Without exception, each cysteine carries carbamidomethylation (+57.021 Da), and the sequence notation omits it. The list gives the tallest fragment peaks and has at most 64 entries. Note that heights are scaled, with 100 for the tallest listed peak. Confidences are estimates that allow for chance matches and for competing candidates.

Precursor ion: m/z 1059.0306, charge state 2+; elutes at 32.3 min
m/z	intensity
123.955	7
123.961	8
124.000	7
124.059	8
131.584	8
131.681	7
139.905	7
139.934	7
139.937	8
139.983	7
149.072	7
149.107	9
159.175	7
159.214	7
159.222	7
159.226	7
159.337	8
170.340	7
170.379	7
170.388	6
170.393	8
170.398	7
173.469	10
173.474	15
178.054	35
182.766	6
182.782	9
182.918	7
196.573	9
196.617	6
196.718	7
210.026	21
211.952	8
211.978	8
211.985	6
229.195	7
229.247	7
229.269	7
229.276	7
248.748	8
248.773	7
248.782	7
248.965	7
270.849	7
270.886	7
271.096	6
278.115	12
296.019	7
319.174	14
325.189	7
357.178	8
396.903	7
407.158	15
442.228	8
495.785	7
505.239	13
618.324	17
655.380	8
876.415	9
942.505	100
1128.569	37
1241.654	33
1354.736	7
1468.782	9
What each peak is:
319.174  y3
505.239  y5
618.324  y6
942.505  y9
1128.569  y11
1241.654  y12
1354.736  y13
1468.782  y14
278.115  b2
407.158  b3
876.415  b7
325.189  int. PQV
357.178  int. NEL
Interpretation: YNELENLLADPQVIADSGR
How sure: near certain
Alternative assignments: none in contention
PTMs: none; Formula: C91H145N25O33; Precursor error: +1.4 ppm; Share of listed intensity explained: 40%; Cleavages seen: 10 of 18; Protein match: Peptide chain release factor 1 (RF1, Q1Q233); Residues: 17-35; Protein's organism: Kuenenia stuttgartiensis; Residues the ladder does not order: Y1-N2, L4-E5, A9-D10, P11-V13, A15-D16, S17-R19

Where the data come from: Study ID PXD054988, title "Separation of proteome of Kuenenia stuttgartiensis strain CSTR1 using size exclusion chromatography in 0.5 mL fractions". This one is from Candidatus Kuenenia stuttgartensis. Sample conditions: run type: fraction series; strain: CSTR1; material: cell extract; extract: size exclusion fraction F18 (0.5 mL); fraction: F18. Digestion of the proteins employed trypsin. Mass spectrometer Orbitrap Fusion, fragmentation HCD.